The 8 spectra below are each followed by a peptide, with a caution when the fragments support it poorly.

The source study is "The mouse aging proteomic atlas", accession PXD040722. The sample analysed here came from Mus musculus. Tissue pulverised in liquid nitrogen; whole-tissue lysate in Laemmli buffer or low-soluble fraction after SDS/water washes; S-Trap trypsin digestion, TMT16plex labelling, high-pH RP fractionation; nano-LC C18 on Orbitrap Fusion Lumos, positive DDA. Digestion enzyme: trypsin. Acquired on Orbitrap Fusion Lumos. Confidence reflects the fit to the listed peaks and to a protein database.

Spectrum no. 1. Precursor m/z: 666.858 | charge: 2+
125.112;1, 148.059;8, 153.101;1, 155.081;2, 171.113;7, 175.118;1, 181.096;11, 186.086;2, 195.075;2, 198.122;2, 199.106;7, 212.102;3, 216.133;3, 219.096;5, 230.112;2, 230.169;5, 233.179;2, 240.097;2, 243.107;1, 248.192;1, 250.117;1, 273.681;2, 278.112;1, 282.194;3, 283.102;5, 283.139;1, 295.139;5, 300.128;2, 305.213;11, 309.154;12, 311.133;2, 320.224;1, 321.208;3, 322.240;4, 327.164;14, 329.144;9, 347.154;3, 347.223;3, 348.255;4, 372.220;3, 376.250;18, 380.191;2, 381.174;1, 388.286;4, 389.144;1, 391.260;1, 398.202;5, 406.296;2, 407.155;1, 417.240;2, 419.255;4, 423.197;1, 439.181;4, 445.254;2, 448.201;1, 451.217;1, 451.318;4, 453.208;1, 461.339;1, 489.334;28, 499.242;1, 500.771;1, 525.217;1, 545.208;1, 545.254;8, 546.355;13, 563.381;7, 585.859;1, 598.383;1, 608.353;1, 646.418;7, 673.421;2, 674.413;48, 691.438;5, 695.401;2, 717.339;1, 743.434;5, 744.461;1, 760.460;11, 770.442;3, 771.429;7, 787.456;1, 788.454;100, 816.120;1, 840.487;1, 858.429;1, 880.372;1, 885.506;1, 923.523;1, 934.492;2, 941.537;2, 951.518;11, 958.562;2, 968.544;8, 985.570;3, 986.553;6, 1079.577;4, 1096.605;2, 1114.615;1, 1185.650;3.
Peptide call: [+304.2071]-ALGQNPTQAE
Confidence: 0.99
Also possible: n/a
Assigned peaks: {"y(1)": 148.059, "y(2)": 219.096, "y(3)": 347.154, "y(4)": 448.201, "y(5)": 545.254, "b(1)": 376.250, "b(2)": 489.334, "b(3)": 546.355, "b(4)": 674.413, "b(5)": 788.454, "b(6)": 885.506, "b(7)": 986.553, "b(8)": 1114.615, "b(9)": 1185.650, "y(3)-18": 329.144, "b(5)-18": 770.442, "b(5)-17": 771.429, "b(7)-18": 968.544, "b(8)-18": 1096.605, "a(1)": 348.255, "a(2)": 461.339, "a(4)": 646.418, "a(5)": 760.460, "a(7)": 958.562, "internal LG": 171.113, "internal PT-18": 181.096, "internal GQ": 186.086, "internal PT": 199.106, "internal NP": 212.102, "internal TQ": 230.112, "internal QN": 243.107, "internal GQN": 300.128, "internal PTQ-18": 309.154, "internal PTQ": 327.164, "internal PTQA": 398.202, "whole tag": 305.213}

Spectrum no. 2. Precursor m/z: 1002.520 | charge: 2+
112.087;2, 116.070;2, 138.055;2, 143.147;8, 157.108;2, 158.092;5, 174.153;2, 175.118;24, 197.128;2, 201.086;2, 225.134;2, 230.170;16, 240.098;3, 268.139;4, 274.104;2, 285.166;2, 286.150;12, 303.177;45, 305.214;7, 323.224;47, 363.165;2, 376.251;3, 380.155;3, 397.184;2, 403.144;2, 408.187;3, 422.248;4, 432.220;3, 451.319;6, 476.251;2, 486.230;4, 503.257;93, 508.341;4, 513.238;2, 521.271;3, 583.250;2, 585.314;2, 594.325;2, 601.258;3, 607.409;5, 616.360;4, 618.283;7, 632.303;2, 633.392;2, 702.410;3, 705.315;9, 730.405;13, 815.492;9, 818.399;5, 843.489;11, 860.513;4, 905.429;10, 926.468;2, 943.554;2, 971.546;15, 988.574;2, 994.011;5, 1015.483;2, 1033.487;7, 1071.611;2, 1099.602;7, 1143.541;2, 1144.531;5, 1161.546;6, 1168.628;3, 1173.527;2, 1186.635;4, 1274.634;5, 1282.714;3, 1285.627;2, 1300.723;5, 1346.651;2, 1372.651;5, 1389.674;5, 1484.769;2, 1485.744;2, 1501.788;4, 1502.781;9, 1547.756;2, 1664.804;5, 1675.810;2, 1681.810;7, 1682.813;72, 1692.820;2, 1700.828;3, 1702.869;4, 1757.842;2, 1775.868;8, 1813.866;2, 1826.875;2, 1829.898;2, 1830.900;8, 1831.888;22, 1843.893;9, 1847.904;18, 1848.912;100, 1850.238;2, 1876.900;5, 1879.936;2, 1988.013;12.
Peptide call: [+304.2071]-QISN[-17.0265]LQQSISDAEQR
Confidence: 0.65
Also possible: [+304.2071]-Q[-17.0265]ISNLQQSISDAEQR [0.05]
The fragments leave the site open.
Assigned peaks (top candidate): {"y(1)": 175.118, "y(2)": 303.177, "y(3)": 432.220, "y(4)": 503.257, "y(5)": 618.283, "y(6)": 705.315, "y(7)": 818.399, "y(8)": 905.429, "y(9)": 1033.487, "y(10)": 1161.546, "y(11)": 1274.634, "b(3)": 633.392, "b(4)": 730.405, "b(5)": 843.489, "b(6)": 971.546, "b(7)": 1099.602, "b(8)": 1186.635, "b(11)": 1501.788, "y(1)-18": 157.108, "y(1)-17": 158.092, "y(2)-18": 285.166, "y(2)-17": 286.150, "y(4)-17": 486.230, "y(5)-17": 601.258, "y(9)-18": 1015.483, "y(10)-18": 1143.541, "y(10)-17": 1144.531, "b(3)-17": 616.360, "b(8)-18": 1168.628, "a(4)": 702.410, "a(5)": 815.492, "a(6)": 943.554, "a(7)": 1071.611, "precursor-17(2+)": 994.011, "internal SDA": 274.104, "internal SDAE": 403.144, "imm R-17": 112.087, "whole tag": 305.214}

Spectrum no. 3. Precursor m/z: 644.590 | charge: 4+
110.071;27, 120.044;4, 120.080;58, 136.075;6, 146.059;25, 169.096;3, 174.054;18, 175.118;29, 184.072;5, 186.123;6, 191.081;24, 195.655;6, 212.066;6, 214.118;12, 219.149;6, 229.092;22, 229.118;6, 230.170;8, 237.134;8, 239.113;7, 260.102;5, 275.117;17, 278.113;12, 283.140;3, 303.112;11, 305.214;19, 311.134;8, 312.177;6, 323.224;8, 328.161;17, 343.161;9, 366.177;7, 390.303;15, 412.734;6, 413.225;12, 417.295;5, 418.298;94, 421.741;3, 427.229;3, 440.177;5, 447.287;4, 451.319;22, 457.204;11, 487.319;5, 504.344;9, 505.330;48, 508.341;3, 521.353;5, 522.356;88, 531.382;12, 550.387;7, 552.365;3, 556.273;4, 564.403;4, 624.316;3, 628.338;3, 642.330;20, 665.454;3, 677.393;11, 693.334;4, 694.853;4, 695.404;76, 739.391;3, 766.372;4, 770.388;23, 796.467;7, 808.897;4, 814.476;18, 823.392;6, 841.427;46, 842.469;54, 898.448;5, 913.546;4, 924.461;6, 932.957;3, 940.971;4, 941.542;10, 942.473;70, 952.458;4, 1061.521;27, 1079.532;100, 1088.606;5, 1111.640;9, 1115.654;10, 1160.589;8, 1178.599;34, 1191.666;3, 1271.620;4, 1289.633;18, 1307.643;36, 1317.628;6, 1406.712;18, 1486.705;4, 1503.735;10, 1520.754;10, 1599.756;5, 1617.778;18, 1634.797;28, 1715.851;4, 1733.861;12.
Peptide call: [+304.2071]-ISW[+3.9949]FVNNVEVHTAQTQTHR
Confidence: 0.90
Also possible: n/a
Assigned peaks: {"y(1)": 175.118, "y(2)": 312.177, "y(3)": 413.225, "y(5)": 642.330, "y(6)": 770.388, "y(7)": 841.427, "y(8)": 942.473, "y(9)": 1079.532, "y(10)": 1178.599, "y(11)": 1307.643, "y(12)": 1406.712, "y(13)": 1520.754, "y(14)": 1634.797, "y(15)": 1733.861, "y(16)(2+)": 940.971, "b(1)": 418.298, "b(2)": 505.330, "b(3)": 695.404, "b(4)": 842.469, "b(5)": 941.542, "y(5)-18": 624.316, "y(8)-18": 924.461, "y(9)-18": 1061.521, "y(10)-18": 1160.589, "y(11)-18": 1289.633, "y(12)-18(2+)": 694.853, "y(13)-17": 1503.735, "y(14)-17": 1617.778, "y(14)-18(2+)": 808.897, "y(15)-18": 1715.851, "b(2)-18": 487.319, "b(3)-18": 677.393, "a(1)": 390.303, "a(4)": 814.476, "a(5)": 913.546, "internal VN-28": 186.123, "internal VN": 214.118, "internal NN": 229.092, "internal VE": 229.118, "internal VH": 237.134, "internal HT": 239.113, "internal SW[+3.9949]-18": 260.102, "internal SW[+3.9949]": 278.113, "internal VNN": 328.161, "internal NVE": 343.161, "internal EVH": 366.177, "internal VNNV": 427.229, "internal NNVE": 457.204, "imm H": 110.071, "imm F": 120.080, "whole tag": 305.214}

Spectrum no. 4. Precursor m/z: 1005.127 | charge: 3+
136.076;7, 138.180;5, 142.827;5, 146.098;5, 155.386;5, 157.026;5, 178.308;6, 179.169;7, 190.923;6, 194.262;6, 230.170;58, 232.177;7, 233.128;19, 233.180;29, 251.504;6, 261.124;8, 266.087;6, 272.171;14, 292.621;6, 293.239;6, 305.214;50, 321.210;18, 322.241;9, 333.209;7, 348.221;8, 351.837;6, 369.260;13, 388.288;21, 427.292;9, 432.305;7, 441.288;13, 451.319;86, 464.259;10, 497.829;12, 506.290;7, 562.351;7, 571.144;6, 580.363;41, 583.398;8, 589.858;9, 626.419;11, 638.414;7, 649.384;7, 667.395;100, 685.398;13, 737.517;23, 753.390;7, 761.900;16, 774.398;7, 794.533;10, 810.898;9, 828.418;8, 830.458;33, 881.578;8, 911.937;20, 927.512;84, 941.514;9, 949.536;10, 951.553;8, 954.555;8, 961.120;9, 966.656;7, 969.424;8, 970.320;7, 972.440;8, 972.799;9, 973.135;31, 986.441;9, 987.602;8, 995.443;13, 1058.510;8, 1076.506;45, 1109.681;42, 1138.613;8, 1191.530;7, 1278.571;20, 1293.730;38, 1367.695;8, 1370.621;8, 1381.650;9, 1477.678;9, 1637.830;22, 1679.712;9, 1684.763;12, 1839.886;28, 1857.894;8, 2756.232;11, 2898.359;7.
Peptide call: [+304.2071]-K[+304.2071]GSLDS[+79.9663]DNDDSDC[+45.9877]PYSEK[+304.2071]
Confidence: 0.90
Also possible: n/a
Assigned peaks: {"y(1)": 451.319, "y(2)": 580.363, "y(3)": 667.395, "y(4)": 830.458, "y(5)": 927.512, "y(5)(2+)": 464.259, "y(6)": 1076.506, "y(7)": 1191.530, "y(8)": 1278.571, "b(1)": 737.517, "b(1)(2+)": 369.260, "b(2)": 794.533, "b(3)": 881.578, "b(3)(2+)": 441.288, "b(4)(2+)": 497.829, "b(5)": 1109.681, "b(8)(2+)": 753.390, "b(9)(2+)": 810.898, "b(12)(2+)": 969.424, "y(2)-18": 562.351, "y(3)-18": 649.384, "y(6)-18": 1058.510, "b(6)-98(2+)": 589.858, "b(7)-98": 1293.730, "b(9)-98(2+)": 761.900, "b(10)-98": 1637.830, "b(12)-98": 1839.886, "internal PY-28": 233.128, "internal PY": 261.124, "imm Y": 136.076, "whole tag": 305.214}

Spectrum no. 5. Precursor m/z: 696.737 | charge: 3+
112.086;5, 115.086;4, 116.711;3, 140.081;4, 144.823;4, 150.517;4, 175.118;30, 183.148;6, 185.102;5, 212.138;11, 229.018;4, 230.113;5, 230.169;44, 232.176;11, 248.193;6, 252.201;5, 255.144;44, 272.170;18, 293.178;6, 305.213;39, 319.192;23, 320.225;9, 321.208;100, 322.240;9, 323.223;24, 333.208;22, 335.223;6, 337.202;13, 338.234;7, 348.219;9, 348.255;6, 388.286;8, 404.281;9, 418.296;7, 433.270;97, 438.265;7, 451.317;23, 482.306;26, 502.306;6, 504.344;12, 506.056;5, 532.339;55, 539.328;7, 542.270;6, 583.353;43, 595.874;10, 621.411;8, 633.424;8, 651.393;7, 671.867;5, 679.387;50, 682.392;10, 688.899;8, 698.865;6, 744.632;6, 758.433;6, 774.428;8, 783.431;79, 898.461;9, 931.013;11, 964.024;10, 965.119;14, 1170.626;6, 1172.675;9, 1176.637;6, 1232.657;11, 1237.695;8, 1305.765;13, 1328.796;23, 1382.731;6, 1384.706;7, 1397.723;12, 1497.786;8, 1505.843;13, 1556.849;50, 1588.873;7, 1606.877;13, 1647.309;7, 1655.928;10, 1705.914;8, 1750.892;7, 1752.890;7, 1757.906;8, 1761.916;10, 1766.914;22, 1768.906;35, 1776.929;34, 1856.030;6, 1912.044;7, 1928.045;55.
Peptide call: [+304.2071]-QVPEK[+304.2071]DAETPLPR
Confidence: 0.99
Also possible: n/a
Assigned peaks: {"y(1)": 175.118, "y(2)": 272.170, "y(4)": 482.306, "y(5)": 583.353, "y(7)": 783.431, "y(8)": 898.461, "y(11)": 1556.849, "y(12)": 1655.928, "b(1)": 433.270, "b(2)": 532.339, "b(4)": 758.433, "b(5)(2+)": 595.874, "b(6)": 1305.765, "b(7)(2+)": 688.899, "b(8)": 1505.843, "b(9)": 1606.877, "y(2)-17": 255.144, "b(9)-18": 1588.873, "a(2)": 504.344, "internal PEK[+304.2071]D": 774.428, "imm R-17": 112.086, "whole tag": 305.213}

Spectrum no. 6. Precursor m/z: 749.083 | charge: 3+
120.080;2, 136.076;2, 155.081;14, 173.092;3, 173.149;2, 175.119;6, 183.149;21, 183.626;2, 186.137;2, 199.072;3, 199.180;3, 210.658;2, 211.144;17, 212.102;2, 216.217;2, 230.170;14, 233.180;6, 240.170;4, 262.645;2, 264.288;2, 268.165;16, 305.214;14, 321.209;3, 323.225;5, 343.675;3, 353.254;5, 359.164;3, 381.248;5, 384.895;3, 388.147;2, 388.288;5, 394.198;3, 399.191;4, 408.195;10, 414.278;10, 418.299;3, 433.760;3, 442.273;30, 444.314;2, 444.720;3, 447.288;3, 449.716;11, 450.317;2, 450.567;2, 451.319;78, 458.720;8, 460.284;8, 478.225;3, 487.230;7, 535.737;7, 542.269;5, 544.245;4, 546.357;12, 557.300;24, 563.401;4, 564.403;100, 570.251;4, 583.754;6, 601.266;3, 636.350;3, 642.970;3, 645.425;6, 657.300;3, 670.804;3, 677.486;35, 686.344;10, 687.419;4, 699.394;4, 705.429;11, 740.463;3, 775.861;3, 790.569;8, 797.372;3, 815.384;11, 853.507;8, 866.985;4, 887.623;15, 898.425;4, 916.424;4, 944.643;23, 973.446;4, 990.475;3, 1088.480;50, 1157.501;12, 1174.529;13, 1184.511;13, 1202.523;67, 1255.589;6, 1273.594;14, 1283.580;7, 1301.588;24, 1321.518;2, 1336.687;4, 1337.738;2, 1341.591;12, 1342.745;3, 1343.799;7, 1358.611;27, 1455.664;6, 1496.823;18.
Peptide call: [+304.2071]-HN[+0.9840]EETGDNVGPLIIK[+304.2071]
Confidence: 0.99
Also possible: n/a
Assigned peaks: {"y(1)": 451.319, "y(2)": 564.403, "y(3)": 677.486, "y(4)": 790.569, "y(5)": 887.623, "y(5)(2+)": 444.314, "y(6)": 944.643, "b(1)": 442.273, "b(2)": 557.300, "b(3)": 686.344, "b(3)(2+)": 343.675, "b(4)": 815.384, "b(4)(2+)": 408.195, "b(5)": 916.424, "b(5)(2+)": 458.720, "b(6)": 973.446, "b(6)(2+)": 487.230, "b(7)": 1088.480, "b(8)": 1202.523, "b(9)": 1301.588, "b(10)": 1358.611, "b(11)": 1455.664, "b(4)-18": 797.372, "b(4)-18(2+)": 399.191, "b(5)-18": 898.425, "b(5)-18(2+)": 449.716, "b(6)-18(2+)": 478.225, "b(7)-18(2+)": 535.737, "b(8)-18": 1184.511, "b(9)-18": 1283.580, "b(10)-17": 1341.591, "b(10)-18(2+)": 670.804, "a(1)": 414.278, "a(8)": 1174.529, "a(9)": 1273.594, "internal GP": 155.081, "internal PL-28": 183.149, "internal PL": 211.144, "internal GPL": 268.165, "internal GPLI": 381.248, "internal TGDN": 388.147, "whole tag": 305.214}

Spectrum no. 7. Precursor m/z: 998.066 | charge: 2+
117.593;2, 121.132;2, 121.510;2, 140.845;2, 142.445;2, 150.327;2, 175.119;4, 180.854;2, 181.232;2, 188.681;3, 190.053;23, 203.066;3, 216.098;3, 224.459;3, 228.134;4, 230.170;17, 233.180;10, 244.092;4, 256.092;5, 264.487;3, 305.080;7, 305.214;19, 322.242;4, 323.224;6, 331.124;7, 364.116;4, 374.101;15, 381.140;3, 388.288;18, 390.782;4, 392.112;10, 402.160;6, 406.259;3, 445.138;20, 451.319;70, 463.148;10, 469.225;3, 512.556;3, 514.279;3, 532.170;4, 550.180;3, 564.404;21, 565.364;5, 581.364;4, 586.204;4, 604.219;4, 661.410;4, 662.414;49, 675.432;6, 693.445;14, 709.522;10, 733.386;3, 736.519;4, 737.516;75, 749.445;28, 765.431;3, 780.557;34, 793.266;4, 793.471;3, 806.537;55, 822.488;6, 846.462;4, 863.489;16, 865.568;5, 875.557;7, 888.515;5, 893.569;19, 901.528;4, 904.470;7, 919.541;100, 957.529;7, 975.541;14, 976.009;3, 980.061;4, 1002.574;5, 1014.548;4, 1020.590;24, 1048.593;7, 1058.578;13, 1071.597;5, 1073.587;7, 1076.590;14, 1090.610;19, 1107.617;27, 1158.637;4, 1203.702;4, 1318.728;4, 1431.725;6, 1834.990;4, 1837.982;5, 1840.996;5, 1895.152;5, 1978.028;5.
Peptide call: [+304.2071]-K[+304.2071]C[+47.9847]STPEEIK[+304.2071]
Confidence: 0.40
Also possible: n/a
Assigned peaks: {"y(1)": 451.319, "y(2)": 564.404, "y(3)": 693.445, "y(4)": 822.488, "y(5)": 919.541, "y(6)": 1020.590, "y(7)": 1107.617, "b(1)": 737.516, "b(2)": 888.515, "b(3)": 975.541, "b(4)": 1076.590, "b(7)": 1431.725, "y(3)-18": 675.432, "y(5)-18": 901.528, "y(6)-18": 1002.574, "b(3)-18": 957.529, "b(4)-18": 1058.578, "a(1)": 709.522, "a(4)": 1048.593, "internal PEEI": 469.225, "whole tag": 305.214}

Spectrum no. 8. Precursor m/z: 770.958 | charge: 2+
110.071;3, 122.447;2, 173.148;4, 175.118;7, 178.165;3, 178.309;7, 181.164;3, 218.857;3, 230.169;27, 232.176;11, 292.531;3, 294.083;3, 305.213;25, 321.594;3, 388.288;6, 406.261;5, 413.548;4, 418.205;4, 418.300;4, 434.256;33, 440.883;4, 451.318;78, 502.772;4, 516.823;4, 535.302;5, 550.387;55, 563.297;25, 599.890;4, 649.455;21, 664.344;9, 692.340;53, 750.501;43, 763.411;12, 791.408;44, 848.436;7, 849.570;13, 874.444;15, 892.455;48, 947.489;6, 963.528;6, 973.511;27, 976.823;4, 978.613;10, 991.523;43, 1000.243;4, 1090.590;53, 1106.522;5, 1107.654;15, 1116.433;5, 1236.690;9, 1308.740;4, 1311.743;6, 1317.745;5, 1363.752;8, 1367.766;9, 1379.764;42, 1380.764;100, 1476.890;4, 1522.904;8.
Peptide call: [+304.2071]-EEEVTVVK[+304.2071]
Confidence: 0.99
Also possible: n/a
Assigned peaks: {"y(1)": 451.318, "y(2)": 550.387, "y(3)": 649.455, "y(4)": 750.501, "y(5)": 849.570, "y(6)": 978.613, "y(7)": 1107.654, "b(1)": 434.256, "b(2)": 563.297, "b(3)": 692.340, "b(4)": 791.408, "b(5)": 892.455, "b(6)": 991.523, "b(7)": 1090.590, "b(5)-18": 874.444, "b(6)-18": 973.511, "a(1)": 406.261, "a(2)": 535.302, "a(3)": 664.344, "a(4)": 763.411, "a(6)": 963.528, "whole tag": 305.213}